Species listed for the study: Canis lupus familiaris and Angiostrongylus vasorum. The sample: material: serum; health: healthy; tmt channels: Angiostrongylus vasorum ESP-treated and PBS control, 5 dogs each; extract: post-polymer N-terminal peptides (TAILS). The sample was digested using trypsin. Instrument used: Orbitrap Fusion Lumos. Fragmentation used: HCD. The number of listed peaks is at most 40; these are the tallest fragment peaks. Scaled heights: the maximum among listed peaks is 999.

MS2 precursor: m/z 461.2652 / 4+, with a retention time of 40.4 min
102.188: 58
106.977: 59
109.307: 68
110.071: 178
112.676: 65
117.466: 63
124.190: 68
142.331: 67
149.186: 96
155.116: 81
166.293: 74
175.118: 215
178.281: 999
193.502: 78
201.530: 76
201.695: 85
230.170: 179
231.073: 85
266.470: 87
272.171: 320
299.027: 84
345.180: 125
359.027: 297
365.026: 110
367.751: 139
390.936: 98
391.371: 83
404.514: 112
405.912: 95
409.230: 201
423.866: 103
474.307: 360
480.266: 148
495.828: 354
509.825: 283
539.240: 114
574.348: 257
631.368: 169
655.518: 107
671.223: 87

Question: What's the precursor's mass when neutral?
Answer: 1841.032 Da; that is (m/z − 1.00728) times 4.

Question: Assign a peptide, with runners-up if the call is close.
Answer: (tmt)-K(tmt)FVGGAENTAHPR (confidence 99%)

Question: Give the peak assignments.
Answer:
474.307 b5²⁺
272.171 y2
509.825 b6²⁺
574.348 b7²⁺
175.118 y1
409.230 y3
230.170 cleaved tag
110.071 imm(H)
631.368 b8²⁺
480.266 y4
367.751 b2²⁺

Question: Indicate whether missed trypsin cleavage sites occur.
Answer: 1, after K1.